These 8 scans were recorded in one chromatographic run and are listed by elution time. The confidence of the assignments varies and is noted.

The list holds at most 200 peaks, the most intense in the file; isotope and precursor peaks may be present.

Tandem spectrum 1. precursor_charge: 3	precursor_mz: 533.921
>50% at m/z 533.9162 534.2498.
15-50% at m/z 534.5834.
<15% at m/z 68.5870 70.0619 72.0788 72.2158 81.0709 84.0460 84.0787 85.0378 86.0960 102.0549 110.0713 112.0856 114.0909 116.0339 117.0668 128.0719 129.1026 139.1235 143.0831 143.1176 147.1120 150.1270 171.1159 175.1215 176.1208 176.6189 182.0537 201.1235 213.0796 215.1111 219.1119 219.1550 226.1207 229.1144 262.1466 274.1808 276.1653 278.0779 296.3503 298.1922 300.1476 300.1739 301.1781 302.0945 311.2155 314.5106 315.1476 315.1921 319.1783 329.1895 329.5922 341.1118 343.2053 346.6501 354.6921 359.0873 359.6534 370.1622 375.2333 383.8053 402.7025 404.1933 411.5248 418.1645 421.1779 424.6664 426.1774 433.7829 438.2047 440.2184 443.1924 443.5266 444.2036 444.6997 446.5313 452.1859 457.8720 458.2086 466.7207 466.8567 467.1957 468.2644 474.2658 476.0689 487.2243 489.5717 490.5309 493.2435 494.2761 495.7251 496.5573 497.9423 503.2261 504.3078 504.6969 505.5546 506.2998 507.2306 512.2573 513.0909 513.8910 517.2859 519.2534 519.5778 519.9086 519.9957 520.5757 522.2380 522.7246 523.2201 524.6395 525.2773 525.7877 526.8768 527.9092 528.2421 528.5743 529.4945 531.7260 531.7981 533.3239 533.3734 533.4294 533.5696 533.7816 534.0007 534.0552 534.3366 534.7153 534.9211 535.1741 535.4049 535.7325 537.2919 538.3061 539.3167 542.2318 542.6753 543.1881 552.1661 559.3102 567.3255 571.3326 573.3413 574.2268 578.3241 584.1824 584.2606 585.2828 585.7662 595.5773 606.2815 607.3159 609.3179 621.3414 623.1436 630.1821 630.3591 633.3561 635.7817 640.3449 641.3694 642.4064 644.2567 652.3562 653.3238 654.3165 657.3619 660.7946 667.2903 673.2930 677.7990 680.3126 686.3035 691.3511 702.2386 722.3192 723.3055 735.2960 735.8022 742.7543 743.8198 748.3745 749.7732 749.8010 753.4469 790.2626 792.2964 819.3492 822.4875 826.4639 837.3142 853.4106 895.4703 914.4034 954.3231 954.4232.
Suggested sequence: not identified
Precursor neutral mass: 1598.741 Da

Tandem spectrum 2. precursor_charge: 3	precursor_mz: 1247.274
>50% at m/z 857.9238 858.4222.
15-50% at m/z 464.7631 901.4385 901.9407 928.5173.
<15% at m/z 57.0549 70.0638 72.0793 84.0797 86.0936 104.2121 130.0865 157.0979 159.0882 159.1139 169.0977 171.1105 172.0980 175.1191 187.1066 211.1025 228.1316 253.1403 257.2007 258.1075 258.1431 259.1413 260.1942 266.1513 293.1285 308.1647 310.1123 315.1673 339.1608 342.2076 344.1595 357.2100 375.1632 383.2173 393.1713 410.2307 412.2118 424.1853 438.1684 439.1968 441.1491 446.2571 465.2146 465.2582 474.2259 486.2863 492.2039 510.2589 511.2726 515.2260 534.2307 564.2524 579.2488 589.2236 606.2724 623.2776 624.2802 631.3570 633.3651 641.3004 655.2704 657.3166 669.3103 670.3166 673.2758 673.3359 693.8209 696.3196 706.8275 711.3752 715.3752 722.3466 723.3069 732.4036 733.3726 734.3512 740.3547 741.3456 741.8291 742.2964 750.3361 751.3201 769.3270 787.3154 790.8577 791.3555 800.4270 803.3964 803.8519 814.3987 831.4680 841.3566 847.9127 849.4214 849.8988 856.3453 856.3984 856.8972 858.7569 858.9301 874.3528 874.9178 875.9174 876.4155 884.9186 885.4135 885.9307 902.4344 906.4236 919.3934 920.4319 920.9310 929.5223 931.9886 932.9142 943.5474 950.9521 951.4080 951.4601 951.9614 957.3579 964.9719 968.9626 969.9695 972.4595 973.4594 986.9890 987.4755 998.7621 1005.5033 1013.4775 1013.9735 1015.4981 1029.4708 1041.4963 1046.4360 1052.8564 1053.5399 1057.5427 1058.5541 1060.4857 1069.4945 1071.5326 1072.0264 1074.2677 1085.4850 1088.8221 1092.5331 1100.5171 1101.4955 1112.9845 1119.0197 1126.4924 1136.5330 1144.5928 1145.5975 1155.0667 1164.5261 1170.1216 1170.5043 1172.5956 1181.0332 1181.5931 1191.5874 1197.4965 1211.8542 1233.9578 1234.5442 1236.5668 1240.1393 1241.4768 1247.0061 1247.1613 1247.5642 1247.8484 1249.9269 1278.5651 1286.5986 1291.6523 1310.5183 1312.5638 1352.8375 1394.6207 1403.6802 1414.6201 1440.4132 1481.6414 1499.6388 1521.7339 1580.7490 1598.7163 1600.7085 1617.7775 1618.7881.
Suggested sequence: AGYFTTVN(deam)GQEGSVSVIGAVSPPGGDFSEPVTQNTLR
Chance of being right: 0.85
Alternatives: AGYFTTVNGQ(deam)EGSVSVIGAVSPPGGDFSEPVTQNTLR [0.05]
Chemical formula: C163H251N43O58 | Intensity explained: 47% | Precursor neutral mass: 3738.800 Da | Stretches of unproven order: A1-F4, N8-S15, I17-V20, P23-D26, Q33-L36
Assignments (first sequence):
ion	m/z
y1 +R	175.12
y5	631.36
y6 +T	732.40
y7 +V	831.47
y8 +P	928.52
y8++	464.76
y9 +E	1057.54
y10 +S	1144.59
y11 +F	1291.65
y15	1617.78
y16++ +P	857.92
y17++ +S	901.44
y21++	1071.53
b4	439.20
b6 +TT	641.30
b7 +V	740.35
b15	1499.64
b16 +V	1598.72
y6-NH3	715.38
y16-NH3++	849.42
b6-H2O	623.28
b7-H2O	722.35
b14-H2O	1394.62
b15-H2O	1481.64
b16-H2O	1580.75
int SV-CO	159.11
int SV-H2O	169.10
int IG	171.11
int SV	187.11
int GAV	228.13
int QE	258.11
int AVS	258.14
int GAVS	315.17
int SVIG	357.21
int PPGGD	424.19
P immonium	70.06
V immonium	72.08
L/I immonium	86.09
b6-H2O 13C	624.28
y16++ 13C	858.42
y16++ 13C2	858.93
y17++ 13C	901.94
y17++ 13C2	902.43
y8 13C	929.52
y21++ 13C	1072.03
y10 13C	1145.60
y15 13C	1618.79

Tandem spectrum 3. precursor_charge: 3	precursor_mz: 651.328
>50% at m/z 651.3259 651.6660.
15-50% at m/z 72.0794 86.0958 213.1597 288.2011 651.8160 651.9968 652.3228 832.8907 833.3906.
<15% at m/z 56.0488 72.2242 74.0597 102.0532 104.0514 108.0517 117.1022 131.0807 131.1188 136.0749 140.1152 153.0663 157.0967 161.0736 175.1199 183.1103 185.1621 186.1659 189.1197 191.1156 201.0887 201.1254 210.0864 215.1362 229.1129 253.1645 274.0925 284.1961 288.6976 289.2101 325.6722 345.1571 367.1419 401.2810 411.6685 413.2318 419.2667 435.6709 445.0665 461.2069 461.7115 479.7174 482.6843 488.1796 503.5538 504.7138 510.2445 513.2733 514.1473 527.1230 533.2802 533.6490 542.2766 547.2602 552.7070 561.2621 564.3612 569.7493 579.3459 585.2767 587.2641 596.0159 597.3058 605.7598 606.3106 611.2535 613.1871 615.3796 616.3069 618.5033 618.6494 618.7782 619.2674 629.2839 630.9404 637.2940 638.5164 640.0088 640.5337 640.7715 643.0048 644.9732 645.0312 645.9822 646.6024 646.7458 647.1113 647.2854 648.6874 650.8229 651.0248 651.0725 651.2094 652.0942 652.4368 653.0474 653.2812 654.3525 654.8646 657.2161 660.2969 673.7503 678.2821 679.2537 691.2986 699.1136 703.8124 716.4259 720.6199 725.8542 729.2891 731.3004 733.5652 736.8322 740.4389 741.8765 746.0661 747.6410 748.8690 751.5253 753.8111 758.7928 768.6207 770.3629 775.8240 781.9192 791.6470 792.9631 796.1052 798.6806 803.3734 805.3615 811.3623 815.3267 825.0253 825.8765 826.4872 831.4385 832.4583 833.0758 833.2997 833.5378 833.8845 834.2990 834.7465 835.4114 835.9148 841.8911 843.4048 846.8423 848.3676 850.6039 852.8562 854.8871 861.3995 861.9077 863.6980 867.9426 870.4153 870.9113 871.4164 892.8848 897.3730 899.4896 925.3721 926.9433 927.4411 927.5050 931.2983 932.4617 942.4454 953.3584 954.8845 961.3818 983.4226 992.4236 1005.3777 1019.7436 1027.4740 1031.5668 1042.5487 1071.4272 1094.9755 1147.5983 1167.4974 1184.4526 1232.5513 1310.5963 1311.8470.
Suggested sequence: VLAENAGLDSIDTLVDLR with a calcium ion in place of two protons (+37.947 Da) (unlocalised)
Chance of being right: 0.40
Alternatives: something unlisted [0.60]
Precursor neutral mass: 1950.962 Da
Assignments:
ion	m/z
y1 +R	175.12
y2 +L	288.20
y5 +LVD	615.38
y6 +T	716.43
y7 +D	831.44
y9 +SI	1031.57
y14++	770.36
y16++ +AE	870.42
y17++ +L	926.94
b2 +VL	213.16
b3 +A	284.20
b4 +E	413.23
y8-NH3	927.51
y10-NH3	1167.50
y15-H2O++	825.88
y16-H2O++	861.40
y16-NH3++	861.91
b5-NH3	510.24
a2	185.16
precursor+++	651.33
V immonium	72.08
T immonium	74.06
L/I immonium	86.10
E immonium	102.05
precursor+++ 13C	651.67
precursor+++ 13C2	652.00
y16++ 13C	870.91
y16++ 13C2	871.42
y17++ 13C	927.44

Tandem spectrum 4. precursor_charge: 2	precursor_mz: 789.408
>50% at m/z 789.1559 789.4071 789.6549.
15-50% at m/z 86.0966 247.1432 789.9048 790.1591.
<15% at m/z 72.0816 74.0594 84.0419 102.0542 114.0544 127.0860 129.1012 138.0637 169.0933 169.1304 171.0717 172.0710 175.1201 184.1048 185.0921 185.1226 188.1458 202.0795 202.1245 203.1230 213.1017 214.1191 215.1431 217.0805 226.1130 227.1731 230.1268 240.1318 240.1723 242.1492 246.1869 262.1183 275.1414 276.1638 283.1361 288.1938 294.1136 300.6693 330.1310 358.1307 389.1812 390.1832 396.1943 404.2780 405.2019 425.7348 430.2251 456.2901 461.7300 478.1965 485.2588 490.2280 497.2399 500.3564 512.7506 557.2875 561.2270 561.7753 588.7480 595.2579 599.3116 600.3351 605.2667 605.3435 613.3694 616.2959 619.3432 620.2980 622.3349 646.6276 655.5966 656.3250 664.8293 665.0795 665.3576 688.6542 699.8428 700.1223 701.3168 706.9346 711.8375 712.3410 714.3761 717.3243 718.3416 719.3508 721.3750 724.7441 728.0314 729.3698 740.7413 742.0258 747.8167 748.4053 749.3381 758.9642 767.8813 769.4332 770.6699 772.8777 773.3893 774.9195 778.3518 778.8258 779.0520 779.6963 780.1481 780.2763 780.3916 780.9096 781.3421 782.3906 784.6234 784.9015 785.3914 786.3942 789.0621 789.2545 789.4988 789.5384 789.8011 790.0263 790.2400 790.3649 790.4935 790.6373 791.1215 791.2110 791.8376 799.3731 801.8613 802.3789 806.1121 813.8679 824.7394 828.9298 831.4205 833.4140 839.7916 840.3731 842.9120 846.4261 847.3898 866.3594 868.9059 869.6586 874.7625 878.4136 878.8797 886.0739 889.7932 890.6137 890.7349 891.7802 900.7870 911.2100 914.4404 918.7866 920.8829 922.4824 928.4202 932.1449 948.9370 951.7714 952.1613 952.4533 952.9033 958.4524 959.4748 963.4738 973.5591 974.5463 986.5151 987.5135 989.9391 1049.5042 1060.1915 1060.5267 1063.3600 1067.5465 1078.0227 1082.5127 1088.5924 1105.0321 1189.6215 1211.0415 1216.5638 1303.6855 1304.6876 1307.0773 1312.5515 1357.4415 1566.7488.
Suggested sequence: (+26)-TFNTDLLQTLETR
Chance of being right: 0.50
Alternatives: something unlisted [0.50]
Precursor neutral mass: 1576.801 Da
Assignments:
ion	m/z
y1 +R	175.12
y2 +T	276.16
y3 +E	405.20
y5 +TL	619.34
y8 +LLQ	973.56
y9 +D	1088.59
y10 +T	1189.62
y11 +N	1303.69
b2 +(+26)-TF	275.14
b3 +N	389.18
b4 +T	490.23
b5 +D	605.27
b6 +L	718.34
b7 +L	831.42
b8 +Q	959.47
b9 +T	1060.53
b6-NH3	701.32
a2	247.14
precursor-H2O++	780.39
precursor-NH3++	780.91
precursor++	789.41
T immonium	74.06
L/I immonium	86.10
E immonium	102.05
b6 13C	719.35

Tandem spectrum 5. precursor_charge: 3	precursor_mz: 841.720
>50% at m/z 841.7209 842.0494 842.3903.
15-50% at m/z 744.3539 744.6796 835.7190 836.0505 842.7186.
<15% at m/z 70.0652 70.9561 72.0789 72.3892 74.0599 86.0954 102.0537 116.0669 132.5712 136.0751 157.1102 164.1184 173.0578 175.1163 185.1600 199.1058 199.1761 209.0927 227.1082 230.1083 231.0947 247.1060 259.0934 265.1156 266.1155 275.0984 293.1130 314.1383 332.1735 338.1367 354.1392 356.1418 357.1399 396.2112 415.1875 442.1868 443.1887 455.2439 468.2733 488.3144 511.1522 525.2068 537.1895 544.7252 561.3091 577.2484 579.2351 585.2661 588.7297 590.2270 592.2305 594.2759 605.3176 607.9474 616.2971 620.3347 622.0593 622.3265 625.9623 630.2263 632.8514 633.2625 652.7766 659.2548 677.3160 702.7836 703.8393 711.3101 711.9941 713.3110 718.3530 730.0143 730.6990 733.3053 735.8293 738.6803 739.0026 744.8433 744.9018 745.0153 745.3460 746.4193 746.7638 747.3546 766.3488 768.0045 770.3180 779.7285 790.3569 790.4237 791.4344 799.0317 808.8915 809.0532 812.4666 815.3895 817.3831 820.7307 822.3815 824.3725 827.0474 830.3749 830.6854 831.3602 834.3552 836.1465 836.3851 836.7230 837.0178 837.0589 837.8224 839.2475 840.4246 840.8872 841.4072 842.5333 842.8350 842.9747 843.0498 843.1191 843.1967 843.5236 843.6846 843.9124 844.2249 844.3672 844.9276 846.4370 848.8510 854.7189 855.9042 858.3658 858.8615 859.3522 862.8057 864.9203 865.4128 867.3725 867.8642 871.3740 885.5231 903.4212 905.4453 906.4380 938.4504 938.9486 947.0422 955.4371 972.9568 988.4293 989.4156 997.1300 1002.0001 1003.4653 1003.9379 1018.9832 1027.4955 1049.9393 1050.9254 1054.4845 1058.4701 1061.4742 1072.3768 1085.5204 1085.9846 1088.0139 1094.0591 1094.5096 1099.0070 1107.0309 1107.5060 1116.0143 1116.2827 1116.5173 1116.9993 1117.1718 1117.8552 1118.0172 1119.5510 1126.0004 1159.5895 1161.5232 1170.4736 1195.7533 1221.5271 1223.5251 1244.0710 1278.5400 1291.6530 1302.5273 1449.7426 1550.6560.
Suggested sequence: none found
Precursor neutral mass: 2522.138 Da

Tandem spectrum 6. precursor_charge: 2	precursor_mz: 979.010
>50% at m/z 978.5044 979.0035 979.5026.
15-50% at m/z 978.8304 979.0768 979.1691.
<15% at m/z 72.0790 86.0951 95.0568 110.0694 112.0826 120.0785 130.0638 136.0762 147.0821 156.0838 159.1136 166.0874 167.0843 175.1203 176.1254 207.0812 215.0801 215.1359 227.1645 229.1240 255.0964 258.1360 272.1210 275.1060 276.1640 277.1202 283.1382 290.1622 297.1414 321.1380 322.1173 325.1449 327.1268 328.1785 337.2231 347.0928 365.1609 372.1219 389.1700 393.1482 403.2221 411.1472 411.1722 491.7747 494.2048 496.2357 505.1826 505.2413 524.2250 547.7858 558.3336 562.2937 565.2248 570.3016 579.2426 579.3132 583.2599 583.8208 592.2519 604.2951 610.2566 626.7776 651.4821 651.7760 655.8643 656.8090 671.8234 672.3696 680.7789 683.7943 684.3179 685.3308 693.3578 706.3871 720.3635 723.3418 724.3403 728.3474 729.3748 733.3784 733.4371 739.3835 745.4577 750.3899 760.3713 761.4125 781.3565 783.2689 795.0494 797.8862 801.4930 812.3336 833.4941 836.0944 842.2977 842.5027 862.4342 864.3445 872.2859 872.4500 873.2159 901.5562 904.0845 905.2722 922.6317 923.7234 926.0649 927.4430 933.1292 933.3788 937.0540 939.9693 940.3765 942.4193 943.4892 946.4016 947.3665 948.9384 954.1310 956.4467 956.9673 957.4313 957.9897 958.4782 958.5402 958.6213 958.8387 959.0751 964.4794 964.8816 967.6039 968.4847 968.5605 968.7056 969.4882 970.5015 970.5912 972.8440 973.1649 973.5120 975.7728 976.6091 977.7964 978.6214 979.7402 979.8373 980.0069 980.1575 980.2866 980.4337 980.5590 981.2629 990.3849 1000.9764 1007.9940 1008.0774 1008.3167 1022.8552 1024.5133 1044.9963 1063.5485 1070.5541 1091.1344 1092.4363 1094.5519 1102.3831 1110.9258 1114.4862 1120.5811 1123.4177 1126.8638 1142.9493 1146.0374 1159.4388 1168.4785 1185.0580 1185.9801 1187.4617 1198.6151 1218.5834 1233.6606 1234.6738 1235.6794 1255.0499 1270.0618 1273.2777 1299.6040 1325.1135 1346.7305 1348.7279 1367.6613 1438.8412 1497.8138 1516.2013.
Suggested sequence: AQADHSLPYMLAAALIDR via the M+1 peak
Chance of being right: 0.40
Alternatives: something unlisted [0.60]
Precursor neutral mass: 1956.005 Da (M+1 peak)
Assignments:
ion	m/z
y1 +R	175.12
y8	842.50
y11 +PYM	1233.66
y12 +L	1346.73
b6	610.26
b7 +L	723.34
b10 +PYM	1114.49
b13++ +LAA	685.33
b6-H2O	592.25
precursor++	978.50
L/I immonium	86.10
H immonium	110.07
Y immonium	136.08
b7 13C	724.34
precursor++ 13C	979.00
precursor++ 13C2	979.50
precursor++ 13C3	980.01
y11 13C	1234.67
y11 13C2	1235.68

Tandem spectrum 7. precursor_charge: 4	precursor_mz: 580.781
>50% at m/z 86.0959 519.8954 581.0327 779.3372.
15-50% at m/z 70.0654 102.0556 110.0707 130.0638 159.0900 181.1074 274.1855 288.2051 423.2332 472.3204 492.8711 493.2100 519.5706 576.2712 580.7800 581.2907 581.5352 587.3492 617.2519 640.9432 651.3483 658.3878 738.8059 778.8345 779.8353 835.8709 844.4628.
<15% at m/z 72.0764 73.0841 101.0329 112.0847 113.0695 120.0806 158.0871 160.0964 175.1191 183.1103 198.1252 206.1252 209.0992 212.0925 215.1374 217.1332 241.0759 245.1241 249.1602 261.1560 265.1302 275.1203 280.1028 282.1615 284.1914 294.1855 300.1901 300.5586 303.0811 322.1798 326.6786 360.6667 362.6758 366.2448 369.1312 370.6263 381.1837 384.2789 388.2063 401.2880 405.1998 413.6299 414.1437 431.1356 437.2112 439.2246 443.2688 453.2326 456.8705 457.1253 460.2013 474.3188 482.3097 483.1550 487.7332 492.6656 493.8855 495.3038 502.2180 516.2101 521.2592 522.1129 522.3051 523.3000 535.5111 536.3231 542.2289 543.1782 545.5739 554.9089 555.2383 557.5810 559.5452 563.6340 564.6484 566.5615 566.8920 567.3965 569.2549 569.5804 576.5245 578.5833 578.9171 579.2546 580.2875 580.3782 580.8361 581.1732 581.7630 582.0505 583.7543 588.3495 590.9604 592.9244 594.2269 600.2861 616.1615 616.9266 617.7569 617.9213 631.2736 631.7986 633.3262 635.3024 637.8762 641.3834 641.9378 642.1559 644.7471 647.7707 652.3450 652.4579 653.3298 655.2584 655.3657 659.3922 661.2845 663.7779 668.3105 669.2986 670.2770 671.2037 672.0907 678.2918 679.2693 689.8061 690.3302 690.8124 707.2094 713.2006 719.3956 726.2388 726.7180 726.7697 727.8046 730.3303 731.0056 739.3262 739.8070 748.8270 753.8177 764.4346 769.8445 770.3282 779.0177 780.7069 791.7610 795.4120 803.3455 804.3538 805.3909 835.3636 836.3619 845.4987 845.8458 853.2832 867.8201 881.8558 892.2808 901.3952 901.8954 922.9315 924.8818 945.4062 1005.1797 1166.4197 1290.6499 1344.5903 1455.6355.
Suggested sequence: HATLVELPFEEGDWADAILR, carrying a calcium ion in place of two protons (+37.947 Da) at an undetermined site
Chance of being right: 0.90
Precursor neutral mass: 2319.095 Da
Assignments:
ion	m/z
y1 +R	175.12
y2 +L	288.21
y3 +I	401.29
y4 +A	472.32
y5 +D	587.35
y6 +A	658.39
y7 +W	844.46
y13++	778.83
y14++ +L	835.36
b2 +HA	209.10
b4 +TL	423.23
b5 +V	522.31
b6 +E	651.35
b7 +L	764.43
b13++	738.81
b16++ +WAD	924.88
y11-H2O++	647.77
y13-H2O++	769.84
y13-NH3++	770.33
b6-H2O	633.33
a2	181.11
precursor-H2O++++	576.27
precursor-NH3++++	576.52
precursor++++	580.78
P immonium	70.07
L/I immonium	86.10
E immonium	102.06
H immonium	110.07
F immonium	120.08
W immonium	159.09
precursor++++ 13C	581.03
y5 13C	588.35
y6 13C	659.39
y13++ 13C	779.34
y13++ 13C2	779.84

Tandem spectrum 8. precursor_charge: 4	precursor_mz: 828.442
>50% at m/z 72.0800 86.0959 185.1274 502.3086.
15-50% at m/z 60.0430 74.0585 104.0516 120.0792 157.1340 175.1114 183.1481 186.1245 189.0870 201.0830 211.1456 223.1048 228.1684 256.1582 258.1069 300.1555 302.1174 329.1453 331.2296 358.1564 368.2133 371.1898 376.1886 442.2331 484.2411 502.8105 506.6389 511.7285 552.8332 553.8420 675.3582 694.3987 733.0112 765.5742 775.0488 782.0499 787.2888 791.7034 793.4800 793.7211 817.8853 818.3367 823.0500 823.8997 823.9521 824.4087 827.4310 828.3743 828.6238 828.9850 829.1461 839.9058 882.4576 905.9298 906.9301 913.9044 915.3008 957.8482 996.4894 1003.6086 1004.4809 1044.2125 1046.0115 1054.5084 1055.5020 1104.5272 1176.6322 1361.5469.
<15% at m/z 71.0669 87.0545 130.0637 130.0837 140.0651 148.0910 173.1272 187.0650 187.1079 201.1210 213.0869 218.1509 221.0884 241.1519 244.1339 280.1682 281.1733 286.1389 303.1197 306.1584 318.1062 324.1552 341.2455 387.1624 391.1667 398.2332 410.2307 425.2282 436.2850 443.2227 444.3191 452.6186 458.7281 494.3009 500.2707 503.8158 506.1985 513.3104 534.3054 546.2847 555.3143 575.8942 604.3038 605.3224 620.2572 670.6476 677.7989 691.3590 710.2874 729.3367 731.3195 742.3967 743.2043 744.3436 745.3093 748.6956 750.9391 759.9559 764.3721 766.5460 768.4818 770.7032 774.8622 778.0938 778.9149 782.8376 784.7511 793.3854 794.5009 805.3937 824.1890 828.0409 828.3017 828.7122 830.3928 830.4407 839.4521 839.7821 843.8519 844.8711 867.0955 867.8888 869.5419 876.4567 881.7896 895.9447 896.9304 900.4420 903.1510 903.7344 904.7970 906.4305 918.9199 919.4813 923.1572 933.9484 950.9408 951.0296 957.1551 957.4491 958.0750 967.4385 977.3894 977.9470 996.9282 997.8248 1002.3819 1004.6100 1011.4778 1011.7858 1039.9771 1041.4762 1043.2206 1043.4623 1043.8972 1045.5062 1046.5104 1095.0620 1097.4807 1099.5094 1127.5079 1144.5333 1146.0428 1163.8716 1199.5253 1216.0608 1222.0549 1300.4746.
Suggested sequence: ALDAALLEYGDSLGHVYPLSVTPIVSYILAK plus a sodium ion in place of a proton (+21.982 Da), site not determined
Chance of being right: 0.40
Alternatives: something unlisted [0.60]
Precursor neutral mass: 3309.739 Da
Assignments:
ion	m/z
y1++ +K	74.06
y2 +A	218.15
y3 +L	331.23
y4 +I	444.32
y6 +SY	694.40
y7 +V	793.48
y9 +PI	1003.61
y9++	502.31
y10++ +T	552.83
y14++	750.94
y24+++	881.79
y25+++ +L	919.48
b2 +AL	185.13
b3 +D	300.16
b4 +A	371.19
b5 +A	442.23
b6 +L	555.31
b15++	774.86
b17++ +VY	905.93
b20++ +PLS	1054.51
y1-NH3	130.08
y2-NH3	201.12
b17-H2O++	896.93
b20-H2O++	1045.51
b21-H2O++	1095.06
a2	157.13
precursor-H2O++++	823.95
precursor-NH3++++	824.19
int DAA	258.11
S immonium	60.04
V immonium	72.08
L/I immonium	86.10
y9++ 13C	502.81
b17++ 13C	906.43
b17++ 13C2	906.93
y9 13C	1004.61

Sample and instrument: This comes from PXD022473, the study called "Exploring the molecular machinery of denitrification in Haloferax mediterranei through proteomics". Taxon: Haloferax mediterranei ATCC 33500. Conditions of this sample: strain: R-4 (ATCC 33500); material: membrane fraction (detergent micelles); genotype: wild type; treatment: anaerobic with 50 mM nitrate (denitrifying); time: 6 days anaerobic incubation; medium: 20% salt water with 0.5% yeast extract; extract: Triton X-100 solubilised membrane proteins; method: reversed-phase peptide LC, positive ESI QTOF, Auto MS/MS. The peptides come from proteins digested with trypsin. Precursors were fragmented using CID.